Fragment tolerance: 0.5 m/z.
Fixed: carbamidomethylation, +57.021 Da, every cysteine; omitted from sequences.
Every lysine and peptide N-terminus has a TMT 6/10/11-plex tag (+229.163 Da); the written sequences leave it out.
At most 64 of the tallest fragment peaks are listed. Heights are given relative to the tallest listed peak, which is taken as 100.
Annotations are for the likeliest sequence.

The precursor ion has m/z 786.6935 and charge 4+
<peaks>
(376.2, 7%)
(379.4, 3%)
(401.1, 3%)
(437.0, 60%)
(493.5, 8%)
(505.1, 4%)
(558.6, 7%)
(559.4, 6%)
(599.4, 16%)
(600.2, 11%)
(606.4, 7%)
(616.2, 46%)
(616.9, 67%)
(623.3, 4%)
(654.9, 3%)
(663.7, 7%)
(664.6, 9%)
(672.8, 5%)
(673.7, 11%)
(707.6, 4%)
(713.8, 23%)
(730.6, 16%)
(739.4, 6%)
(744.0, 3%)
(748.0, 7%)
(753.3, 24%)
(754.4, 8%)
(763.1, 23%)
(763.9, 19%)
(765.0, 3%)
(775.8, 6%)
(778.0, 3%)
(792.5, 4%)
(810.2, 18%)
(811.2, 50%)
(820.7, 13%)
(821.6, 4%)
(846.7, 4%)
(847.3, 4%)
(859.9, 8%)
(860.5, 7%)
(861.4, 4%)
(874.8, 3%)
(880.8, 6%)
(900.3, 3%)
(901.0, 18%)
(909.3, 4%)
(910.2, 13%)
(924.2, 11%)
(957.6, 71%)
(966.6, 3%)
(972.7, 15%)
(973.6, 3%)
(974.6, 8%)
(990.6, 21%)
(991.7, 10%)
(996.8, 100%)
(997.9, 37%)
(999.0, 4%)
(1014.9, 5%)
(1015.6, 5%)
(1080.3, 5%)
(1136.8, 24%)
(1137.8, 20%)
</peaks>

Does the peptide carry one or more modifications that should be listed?
No, there is none to report.

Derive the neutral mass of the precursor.
The neutral mass is 3142.745 Da, from (m/z − 1.00728) × 4.

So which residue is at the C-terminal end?
That is lysine (K).

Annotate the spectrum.
376.2 y1 +K
606.4 y3 +TE
599.4 y6²⁺ +SKF
763.1 y9²⁺ +VVE
820.7 y10²⁺ +D
1080.3 y14²⁺
1136.8 y15²⁺ +L
437.0 b4²⁺
493.5 b5²⁺ +L
616.2 b7²⁺ +MD
810.2 b10²⁺ +LCD
859.9 b11²⁺ +V
739.4 b3-H2O
753.3 y4 or b9²⁺

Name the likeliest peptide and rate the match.
GLKDLMDLCDVVESKFTEK (0.99)

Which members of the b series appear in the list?
b4, b5, b7, b10 and b11.

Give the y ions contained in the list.
y1, y3, y6, y9, y10, y14 and y15.